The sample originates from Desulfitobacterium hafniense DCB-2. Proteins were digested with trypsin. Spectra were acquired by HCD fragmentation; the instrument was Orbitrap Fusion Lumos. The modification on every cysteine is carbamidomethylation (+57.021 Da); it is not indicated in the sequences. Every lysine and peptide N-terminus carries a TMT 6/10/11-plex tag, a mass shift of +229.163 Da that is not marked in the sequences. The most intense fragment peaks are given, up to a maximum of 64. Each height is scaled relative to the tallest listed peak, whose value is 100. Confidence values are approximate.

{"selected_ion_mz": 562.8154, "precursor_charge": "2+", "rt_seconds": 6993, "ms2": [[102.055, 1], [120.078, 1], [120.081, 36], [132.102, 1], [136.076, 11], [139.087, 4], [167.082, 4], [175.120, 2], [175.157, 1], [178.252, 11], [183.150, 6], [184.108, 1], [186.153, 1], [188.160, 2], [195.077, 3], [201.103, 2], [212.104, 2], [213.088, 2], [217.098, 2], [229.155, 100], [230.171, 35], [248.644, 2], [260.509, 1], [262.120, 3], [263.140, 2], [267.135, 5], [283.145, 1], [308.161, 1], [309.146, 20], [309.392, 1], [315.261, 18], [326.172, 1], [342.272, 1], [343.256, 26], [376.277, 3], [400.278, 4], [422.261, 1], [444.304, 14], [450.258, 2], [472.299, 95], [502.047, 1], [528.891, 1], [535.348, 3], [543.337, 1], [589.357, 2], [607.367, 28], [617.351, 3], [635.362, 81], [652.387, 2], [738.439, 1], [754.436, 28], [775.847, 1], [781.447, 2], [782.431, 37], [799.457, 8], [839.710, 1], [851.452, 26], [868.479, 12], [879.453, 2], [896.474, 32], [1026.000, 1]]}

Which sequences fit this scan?
LEYFNPL, probability 98%

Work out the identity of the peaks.
102.055 immonium E
120.081 immonium F
132.102 y1
136.076 immonium Y
184.108 internal-NP-CO
212.104 internal-NP
229.155 y2
230.171 whole tag
262.120 internal-FN
315.261 a1
326.172 y3-NH3
343.256 b1
444.304 a2
472.299 b2
607.367 a3
617.351 b3-H2O
635.362 b3
754.436 a4
782.431 b4
868.479 a5
879.453 b5-NH3
896.474 b5

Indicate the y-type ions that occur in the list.
y1 and y2.

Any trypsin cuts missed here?
No missed cleavages.